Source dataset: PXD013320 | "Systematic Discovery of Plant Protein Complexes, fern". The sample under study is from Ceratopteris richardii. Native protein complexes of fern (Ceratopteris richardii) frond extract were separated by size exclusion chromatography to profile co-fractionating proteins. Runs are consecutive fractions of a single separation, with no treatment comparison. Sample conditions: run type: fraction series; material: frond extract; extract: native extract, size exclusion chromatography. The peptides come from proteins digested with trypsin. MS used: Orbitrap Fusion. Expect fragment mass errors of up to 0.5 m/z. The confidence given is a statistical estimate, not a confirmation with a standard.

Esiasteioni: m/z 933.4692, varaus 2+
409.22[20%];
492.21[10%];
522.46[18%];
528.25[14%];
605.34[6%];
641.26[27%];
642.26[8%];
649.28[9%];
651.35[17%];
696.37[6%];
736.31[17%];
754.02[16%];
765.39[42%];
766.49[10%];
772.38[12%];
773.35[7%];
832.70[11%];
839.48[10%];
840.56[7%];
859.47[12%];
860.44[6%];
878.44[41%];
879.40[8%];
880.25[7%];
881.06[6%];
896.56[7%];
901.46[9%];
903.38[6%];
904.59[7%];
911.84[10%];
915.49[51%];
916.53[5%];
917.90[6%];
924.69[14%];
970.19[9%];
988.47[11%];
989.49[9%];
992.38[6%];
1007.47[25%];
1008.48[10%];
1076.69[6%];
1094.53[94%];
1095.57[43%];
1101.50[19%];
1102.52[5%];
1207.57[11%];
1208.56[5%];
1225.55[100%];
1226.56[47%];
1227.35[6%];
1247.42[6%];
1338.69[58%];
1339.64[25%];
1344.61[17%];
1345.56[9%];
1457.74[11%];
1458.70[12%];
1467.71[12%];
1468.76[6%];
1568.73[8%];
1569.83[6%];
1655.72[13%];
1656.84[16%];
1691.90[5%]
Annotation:
409.22  y3 +FSR
522.46  y4 +I
651.35  y5 +E
765.39  y6 +N
878.44  y7 +I
1007.47  y8 +E
1094.53  y9 +S
1225.55  y10 +M
1338.69  y11 +I
1467.71  y12 +E
1568.73  y13 +T
1655.72  y14 +S
528.25  b5
641.26  b6 +I
772.38  b7 +M
859.47  b8 +S
988.47  b9 +E
1101.50  b10 +I
1344.61  b12 +NE
1457.74  b13 +I
1691.90  b15 +FS
1207.57  y10-H2O
924.69  precursor-H2O++
642.26  b6 M+1
766.49  y6 M+1
773.35  b7 M+1
879.40  y7 M+1
1008.48  y8 M+1
1095.57  y9 M+1
1102.52  b10 M+1
1226.56  y10 M+1
1339.64  y11 M+1
1345.56  b12 M+1
1458.70  b13 M+1
1468.76  y12 M+1
1569.83  y13 M+1
1656.84  y14 M+1
Peptide candidates:
  PLSTEIMSEINEIFSR, 99%
Molecular formula: C81H132N20O28S
Monoisotopic mass: 1864.9241 Da
Share of listed intensity explained: 76%
Backbone bonds with an ion: 13 of 15
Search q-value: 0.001
Source protein: NADP-dependent oxidoreductase domain-containing protein (KP509_02G041100, A0A8T2V911)
Stretches of unproven order: P1-L2, F14-S15